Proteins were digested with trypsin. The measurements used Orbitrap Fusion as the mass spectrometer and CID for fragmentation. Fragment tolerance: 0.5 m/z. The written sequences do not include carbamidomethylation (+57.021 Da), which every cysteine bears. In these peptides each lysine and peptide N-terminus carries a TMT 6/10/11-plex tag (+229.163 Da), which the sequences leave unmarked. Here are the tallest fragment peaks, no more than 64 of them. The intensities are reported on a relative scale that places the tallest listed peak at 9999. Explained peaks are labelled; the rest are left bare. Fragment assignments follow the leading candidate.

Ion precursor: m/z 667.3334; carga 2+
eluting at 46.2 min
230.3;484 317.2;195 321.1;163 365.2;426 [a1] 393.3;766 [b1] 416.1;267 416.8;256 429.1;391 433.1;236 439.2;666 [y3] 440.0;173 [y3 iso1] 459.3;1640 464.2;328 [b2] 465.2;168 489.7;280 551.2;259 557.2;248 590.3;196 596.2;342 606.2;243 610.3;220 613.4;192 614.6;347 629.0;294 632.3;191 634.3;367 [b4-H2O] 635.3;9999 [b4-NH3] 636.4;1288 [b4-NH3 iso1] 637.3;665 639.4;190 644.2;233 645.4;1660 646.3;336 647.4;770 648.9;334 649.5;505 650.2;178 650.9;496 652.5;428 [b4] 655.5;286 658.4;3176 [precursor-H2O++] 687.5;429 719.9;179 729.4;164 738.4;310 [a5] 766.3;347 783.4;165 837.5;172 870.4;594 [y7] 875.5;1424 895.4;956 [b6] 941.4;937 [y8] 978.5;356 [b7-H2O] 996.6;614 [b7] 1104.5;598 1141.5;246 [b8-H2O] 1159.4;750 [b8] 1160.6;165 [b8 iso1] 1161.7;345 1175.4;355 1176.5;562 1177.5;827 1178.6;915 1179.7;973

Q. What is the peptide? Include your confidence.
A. YASTNETYR, 99%

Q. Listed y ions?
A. y3, y7 and y8.